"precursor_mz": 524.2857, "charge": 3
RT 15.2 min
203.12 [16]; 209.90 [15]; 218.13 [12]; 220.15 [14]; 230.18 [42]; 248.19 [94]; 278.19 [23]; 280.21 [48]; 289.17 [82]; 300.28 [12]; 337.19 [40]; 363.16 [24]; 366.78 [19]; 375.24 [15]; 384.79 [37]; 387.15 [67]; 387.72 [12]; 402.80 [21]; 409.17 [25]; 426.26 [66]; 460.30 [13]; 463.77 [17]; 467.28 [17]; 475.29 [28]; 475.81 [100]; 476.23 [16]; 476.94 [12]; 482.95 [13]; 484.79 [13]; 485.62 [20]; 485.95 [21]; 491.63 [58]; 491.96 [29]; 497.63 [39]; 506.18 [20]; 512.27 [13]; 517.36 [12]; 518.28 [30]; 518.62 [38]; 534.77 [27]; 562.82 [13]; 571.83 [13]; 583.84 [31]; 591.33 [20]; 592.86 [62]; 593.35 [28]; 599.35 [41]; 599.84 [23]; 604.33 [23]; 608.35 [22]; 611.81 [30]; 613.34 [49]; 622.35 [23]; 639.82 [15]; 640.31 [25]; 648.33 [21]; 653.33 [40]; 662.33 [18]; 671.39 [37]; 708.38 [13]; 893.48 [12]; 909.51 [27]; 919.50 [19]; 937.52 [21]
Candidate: GR(+6.02)S(+79.97)PPER(+6.02)PVPGTPK(+4.03), 0.55
Measured neutral mass: 1569.835 Da
Peaks accounted for: 248.19 is y2, 592.86 is y11++, 220.15 is b2, 387.15 is b3, 534.77 is b9++, 611.81 is b11++, 662.33 is b12++, 230.18 is y2-H2O, 583.84 is y11-H2O++, 203.12 is b2-NH3, 289.17 is b3-H3PO4, 387.72 is b7-H3PO4++, 476.23 is b8-H2O++, 562.82 is b11-H3PO4++, 613.34 is b12-H3PO4++, 653.33 is b12-H2O++, 491.63 is precursor-H3PO4+++, 518.28 is precursor-H2O+++, 518.62 is precursor-NH3+++

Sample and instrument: The biological material was derived from Homo sapiens. The sample: strain: Jurkat (CD22BBz CAR clone) co-incubated with NALM6; material: cells; time: 15 min co-incubation; extract: phosphopeptides (TiO2 and Fe-NTA enrichment); fraction: high pH fraction 5. Peptides were generated by digestion with trypsin. Fragment spectra were generated by HCD and measured on Q Exactive HF-X.